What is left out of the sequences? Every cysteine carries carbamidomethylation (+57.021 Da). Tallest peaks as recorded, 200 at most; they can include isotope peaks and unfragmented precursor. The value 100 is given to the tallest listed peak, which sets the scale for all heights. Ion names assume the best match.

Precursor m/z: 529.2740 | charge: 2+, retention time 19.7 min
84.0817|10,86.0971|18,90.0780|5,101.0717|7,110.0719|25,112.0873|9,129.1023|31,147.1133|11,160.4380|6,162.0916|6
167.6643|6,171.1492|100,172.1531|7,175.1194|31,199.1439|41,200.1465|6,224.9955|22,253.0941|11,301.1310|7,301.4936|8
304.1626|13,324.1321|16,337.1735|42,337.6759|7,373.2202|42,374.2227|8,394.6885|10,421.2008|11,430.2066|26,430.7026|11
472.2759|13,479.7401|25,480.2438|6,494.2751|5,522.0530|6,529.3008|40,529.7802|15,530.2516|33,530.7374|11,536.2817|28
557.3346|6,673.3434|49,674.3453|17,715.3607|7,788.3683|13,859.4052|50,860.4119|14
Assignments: H immonium (110.07) | R-NH3 immonium (112.09) | a2 (171.15) | a2 isotope (172.15) | y1 (175.12) | b2 (199.14) | b2 isotope (200.15) | internal DH (253.09) | internal HY (301.13) | internal ADH (324.13) | y5++ (337.17) | y5++ isotope (337.68) | y3 (373.22) | y3 isotope (374.22) | y6++ (394.69) | y7-H2O++ (421.20) | y7++ (430.21) | y8++ (479.74) | y8++ isotope (480.24) | y4 (536.28) | y5 (673.34) | y5 isotope (674.35) | y6 (788.37) | y7 (859.41) | y7 isotope (860.41)
Sequence: VVADHYPTR
Confidence in the match: 99%
Mods: none
Mass error: -1.7 ppm
Intensity explained: 67%
Cleavages seen: 7 of 8
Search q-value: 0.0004
Protein: Family 10 glycosylhydrolase (OGH68_06620, A0ABY6I2G1)
Species: Streptomyces peucetius
Neutral mass: 1056.533 Da
Order not fixed by the main ion series: P7-T8

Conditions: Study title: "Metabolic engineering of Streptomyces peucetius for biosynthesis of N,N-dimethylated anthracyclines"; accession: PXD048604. Sample species: Streptomyces peucetius subsp. caesius. Proteins were digested with trypsin. Note that the data were acquired on Q Exactive HF with HCD fragmentation.